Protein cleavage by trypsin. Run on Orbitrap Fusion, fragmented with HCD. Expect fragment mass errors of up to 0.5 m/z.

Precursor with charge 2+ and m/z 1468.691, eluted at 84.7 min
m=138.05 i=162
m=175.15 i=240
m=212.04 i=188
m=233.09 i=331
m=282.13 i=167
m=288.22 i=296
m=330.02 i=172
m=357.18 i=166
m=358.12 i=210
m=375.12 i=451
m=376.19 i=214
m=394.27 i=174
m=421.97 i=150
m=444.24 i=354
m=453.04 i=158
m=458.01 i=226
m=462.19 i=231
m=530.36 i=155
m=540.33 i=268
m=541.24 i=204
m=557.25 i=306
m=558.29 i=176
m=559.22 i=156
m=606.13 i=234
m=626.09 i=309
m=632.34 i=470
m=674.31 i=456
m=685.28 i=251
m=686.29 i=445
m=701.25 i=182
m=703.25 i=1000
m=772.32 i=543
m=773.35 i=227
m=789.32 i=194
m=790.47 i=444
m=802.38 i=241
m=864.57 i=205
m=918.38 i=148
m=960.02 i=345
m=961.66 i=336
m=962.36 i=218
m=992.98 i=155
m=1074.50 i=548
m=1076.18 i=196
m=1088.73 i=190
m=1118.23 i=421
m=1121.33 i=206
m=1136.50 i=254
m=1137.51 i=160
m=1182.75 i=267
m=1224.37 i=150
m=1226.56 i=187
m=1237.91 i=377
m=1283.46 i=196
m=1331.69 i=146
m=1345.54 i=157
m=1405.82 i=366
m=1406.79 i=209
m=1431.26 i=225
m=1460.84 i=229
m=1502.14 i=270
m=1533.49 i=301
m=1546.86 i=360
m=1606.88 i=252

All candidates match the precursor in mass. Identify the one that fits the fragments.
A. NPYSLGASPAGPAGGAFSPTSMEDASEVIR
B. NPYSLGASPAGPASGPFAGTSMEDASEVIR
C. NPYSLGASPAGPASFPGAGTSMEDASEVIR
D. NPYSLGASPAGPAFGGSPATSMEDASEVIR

D

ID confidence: 0.99
Ion assignments: 175.15: y_1 | 288.22: y_2 | 674.31: y_6 | 789.32: y_7 | 918.38: y_8 | 1136.50: y_10 | 1405.82: y_13 | 1606.88: y_16 | 961.66: y_19²⁺ | 1074.50: y_22²⁺ | 212.04: b_2 | 375.12: b_3 | 462.19: b_4 | 632.34: b_6 | 703.25: b_7 | 790.47: b_8 | 357.18: b_3-H2O | 358.12: b_3-NH3 | 444.24: b_4-H2O | 557.25: b_5-H2O | 685.28: b_7-H2O | 686.29: b_7-NH3 | 772.32: b_8-H2O | 1237.91: y_26²⁺ or y_11 | 1137.51: y_10+i | 1406.79: y_13+i